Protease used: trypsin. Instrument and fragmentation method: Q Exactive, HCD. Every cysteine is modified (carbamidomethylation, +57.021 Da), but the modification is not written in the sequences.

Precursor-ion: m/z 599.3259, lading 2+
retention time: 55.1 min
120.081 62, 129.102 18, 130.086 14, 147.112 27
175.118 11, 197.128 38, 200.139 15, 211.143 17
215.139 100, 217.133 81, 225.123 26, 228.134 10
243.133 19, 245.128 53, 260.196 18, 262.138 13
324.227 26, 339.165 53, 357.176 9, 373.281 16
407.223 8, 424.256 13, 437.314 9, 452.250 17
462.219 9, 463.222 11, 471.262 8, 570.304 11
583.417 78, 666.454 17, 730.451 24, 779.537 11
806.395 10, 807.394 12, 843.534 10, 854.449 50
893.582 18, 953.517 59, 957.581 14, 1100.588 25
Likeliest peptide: PFVGNLTFFR
Chance of being right: 0.99
Elemental formula: C59H84N14O13; Calculated monoisotopic mass: 1196.6342 Da; Precursor mass error: +2.5 ppm; Neutral mass: 1196.637 Da; Peptide ends: one end was not made by the enzyme; Order taken from the database: G4-L6, T7-F9
Annotation:
175.118	y1
570.304	y4
854.449	y7
953.517	y8
1100.588	y9
245.128	b2
217.133	a2
120.081	imm F